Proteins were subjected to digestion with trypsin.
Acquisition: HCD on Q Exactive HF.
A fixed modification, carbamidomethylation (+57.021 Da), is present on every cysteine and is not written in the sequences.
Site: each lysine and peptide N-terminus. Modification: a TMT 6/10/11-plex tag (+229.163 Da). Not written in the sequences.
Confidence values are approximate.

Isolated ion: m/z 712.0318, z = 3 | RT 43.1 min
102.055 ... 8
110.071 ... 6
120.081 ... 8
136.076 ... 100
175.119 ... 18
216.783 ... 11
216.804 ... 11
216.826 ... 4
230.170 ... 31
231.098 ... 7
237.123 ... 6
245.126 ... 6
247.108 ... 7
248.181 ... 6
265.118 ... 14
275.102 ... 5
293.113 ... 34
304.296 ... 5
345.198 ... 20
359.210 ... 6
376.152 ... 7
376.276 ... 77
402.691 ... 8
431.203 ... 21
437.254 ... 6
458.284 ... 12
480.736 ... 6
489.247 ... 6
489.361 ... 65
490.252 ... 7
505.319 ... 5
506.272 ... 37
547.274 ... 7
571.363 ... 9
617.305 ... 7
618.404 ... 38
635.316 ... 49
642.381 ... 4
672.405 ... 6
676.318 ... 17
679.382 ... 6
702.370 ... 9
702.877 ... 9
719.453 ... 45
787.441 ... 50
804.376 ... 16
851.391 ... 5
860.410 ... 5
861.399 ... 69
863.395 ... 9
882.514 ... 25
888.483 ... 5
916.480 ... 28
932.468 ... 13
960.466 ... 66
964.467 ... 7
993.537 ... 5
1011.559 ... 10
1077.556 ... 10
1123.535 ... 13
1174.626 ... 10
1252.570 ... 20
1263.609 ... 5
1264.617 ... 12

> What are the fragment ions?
{"Imm-Y": 136.076, "y1": 376.276, "b6": 861.399, "b7": 960.466, "y2": 489.361, "y4": 719.453, "y3": 618.404, "YE internal": 293.113, "cleaved tag": 230.170, "y5": 882.514, "b9": 1252.570, "b4": 676.318, "b5": 804.376, "YT internal": 265.118, "a7": 932.468, "b8": 1123.535, "y7": 1174.626, "y6": 1011.559, "Imm-E": 102.055, "b2": 490.252, "b3": 547.274, "YT-H2O internal": 247.108, "TE internal": 231.098, "YT-CO internal": 237.123, "b1": 359.210, "y6-H2O": 993.537, "YE-H2O internal": 275.102}

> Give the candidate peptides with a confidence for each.
EMGEQGVYEYTELK
Estimated probability: 99%
Likely co-fragmented peptide: DLLTDEPFSR [z=2] - y1 175.119, b2 458.284, y4 506.272, b3 571.363, y5 635.316, b5 787.441, y7 851.391, b6 916.480, y9 1077.556